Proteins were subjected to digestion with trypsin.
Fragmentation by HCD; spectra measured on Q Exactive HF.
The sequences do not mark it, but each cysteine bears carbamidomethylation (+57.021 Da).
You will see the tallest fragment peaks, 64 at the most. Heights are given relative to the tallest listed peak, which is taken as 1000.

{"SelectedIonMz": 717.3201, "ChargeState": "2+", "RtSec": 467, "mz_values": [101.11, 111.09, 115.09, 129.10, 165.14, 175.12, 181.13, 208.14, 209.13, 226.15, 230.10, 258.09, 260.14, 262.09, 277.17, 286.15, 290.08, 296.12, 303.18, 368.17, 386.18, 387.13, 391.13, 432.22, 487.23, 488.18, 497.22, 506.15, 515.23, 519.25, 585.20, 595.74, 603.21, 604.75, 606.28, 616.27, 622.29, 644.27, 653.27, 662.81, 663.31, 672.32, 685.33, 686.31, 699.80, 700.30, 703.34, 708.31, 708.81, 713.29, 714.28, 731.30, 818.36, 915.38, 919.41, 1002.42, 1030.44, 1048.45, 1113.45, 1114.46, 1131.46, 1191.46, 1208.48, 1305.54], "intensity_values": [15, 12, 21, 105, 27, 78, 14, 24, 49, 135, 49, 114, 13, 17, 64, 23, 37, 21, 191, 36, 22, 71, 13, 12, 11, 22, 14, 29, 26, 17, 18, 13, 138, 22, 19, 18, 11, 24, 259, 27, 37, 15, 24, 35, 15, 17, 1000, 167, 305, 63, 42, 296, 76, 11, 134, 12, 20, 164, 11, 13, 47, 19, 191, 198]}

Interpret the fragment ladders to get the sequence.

Precursor m/z 717.3201 at 2+ works out to 1432.626 Da neutral mass.

Reading from the C-terminal end, the y series starts at water plus a proton (19.018):
y1 175.12: +156.10 = R
y2 303.18: +128.06 = Q
y3 432.22: +129.04 = E
y4 519.25: +87.03 = S
y5 606.28: +87.03 = S
y6 703.34: +97.06 = P
y7 818.36: +115.02 = D
y8 919.41: +101.05 = T
y9 1048.45: +129.04 = E
y10 1208.48: +160.03 = C(+57.02)
y11 1305.54: +97.06 = P
From the last y ion up to MH+: 128.09 = K

b series read N-terminus first; origin at a proton (1.007):
b2 226.15: +225.14 = a gap that fits K + P (order open)
b3 386.18: +160.03 = C(+57.02)
b4 515.23: +129.05 = E
b5 616.27: +101.04 = T
b6 731.30: +115.03 = D
b8 915.38: +184.08 = a gap that fits P + S (order open)
b9 1002.42: +87.04 = S
b10 1131.46: +129.04 = E
Beyond the last b ion, up to the whole peptide (MH+, less water): 284.16 = a gap that fits Q + R (order open)

This spectrum was matched to KPCETDPSSEQR, which has a computed mass of 1432.625 Da.

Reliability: confident
Fragment assignments: a1 101.11 | y1 175.12 | b2-H2O 208.14 | b2-NH3 209.13 | b2 226.15 | int. PC-CO 230.10 | int. PC 258.09 | int. CE-CO 262.09 | y2-NH3 286.15 | int. CE 290.08 | y2 303.18 | b3-H2O 368.17 | b3 386.18 | int. PCE 387.13 | int. CET 391.13 | y3 432.22 | a4 487.23 | int. PCET 488.18 | b4-H2O 497.22 | int. CETD 506.15 | b4 515.23 | y4 519.25 | y10-H2O^2 595.74 | int. PCETD 603.21 | y10^2 604.75 | y5 606.28 | b5 616.27 | y11-H2O^2 644.27 | y11^2 653.27 | y6-H2O 685.33 | y6-NH3 686.31 | y6 703.34 | precursor-H2O^2 708.31 | precursor-NH3^2 708.81 | b6-H2O 713.29 | b6-NH3 714.28 | b6 731.30 | y7 818.36 | b8 915.38 | y8 919.41 | b9 1002.42 | y9-H2O 1030.44 | y9 1048.45 | b10-H2O 1113.45 | b10-H2O M+1 1114.46 | b10 1131.46 | y10-NH3 1191.46 | y10 1208.48 | y11 1305.54